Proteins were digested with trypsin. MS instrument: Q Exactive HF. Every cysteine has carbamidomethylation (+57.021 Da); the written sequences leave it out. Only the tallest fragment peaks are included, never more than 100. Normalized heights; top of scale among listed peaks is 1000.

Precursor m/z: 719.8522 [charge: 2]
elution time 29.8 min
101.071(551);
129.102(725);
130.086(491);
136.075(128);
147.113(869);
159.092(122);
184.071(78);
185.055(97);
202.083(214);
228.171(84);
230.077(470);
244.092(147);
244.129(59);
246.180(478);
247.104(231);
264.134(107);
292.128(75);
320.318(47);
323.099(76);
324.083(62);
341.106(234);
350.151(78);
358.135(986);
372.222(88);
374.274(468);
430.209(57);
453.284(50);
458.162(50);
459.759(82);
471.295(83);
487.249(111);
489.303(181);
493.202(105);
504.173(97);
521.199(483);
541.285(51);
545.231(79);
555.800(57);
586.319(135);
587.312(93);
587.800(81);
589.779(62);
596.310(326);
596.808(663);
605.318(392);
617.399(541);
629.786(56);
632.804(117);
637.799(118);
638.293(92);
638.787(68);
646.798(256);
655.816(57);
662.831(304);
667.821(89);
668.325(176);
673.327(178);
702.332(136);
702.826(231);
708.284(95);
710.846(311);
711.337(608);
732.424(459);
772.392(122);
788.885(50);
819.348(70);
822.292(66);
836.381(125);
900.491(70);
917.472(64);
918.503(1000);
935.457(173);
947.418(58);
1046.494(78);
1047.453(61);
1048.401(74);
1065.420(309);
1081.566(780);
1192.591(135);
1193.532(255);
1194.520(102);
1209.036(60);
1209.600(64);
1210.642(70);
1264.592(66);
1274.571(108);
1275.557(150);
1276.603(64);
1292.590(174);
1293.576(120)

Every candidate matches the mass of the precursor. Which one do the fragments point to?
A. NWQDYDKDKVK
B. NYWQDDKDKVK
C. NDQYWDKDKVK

Answer: C

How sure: 99%
Peak assignments: 918.503 [y7], 358.135 [b3], 147.113 [y1], 1081.566 [y8], 129.102 [y1-H2O], 596.808 [y9-NH3++], 711.337 [precursor-NH3++], 101.071 [imm(Q)], 617.399 [y5], 130.086 [y1-NH3], 521.199 [b4], 246.180 [y2], 230.077 [b2], 374.274 [y3], 732.424 [y6], 605.318 [y9++], 596.310 [y9-H2O++], 710.846 [precursor-H2O++], 1065.420 [b8], 662.831 [y10++], 646.798 [b10++], 1193.532 [b9], 341.106 [b3-NH3], 202.083 [a2], 489.303 [y4], 1292.590 [b10], 1275.557 [b10-NH3], 244.092 [DQ internal], 1192.591 [y9-NH3], 136.075 [imm(Y)], 159.092 [imm(W)], 637.799 [b10-H2O++], 487.249 [DKDK internal], 1274.571 [b10-H2O], 264.134 [QY-CO internal], 493.202 [a4], 504.173 [b4-NH3], 638.293 [b10-NH3++], 372.222 [KDK internal], 228.171 [y2-H2O], 471.295 [y4-H2O], 459.759 [y7++], 545.231 [WDKD internal], 350.151 [YW internal], 292.128 [QY internal], 1048.401 [b8-NH3], 900.491 [y7-H2O], 1264.592 [a10], 244.129 [DK internal], 430.209 [WDK internal], 541.285 [y8++]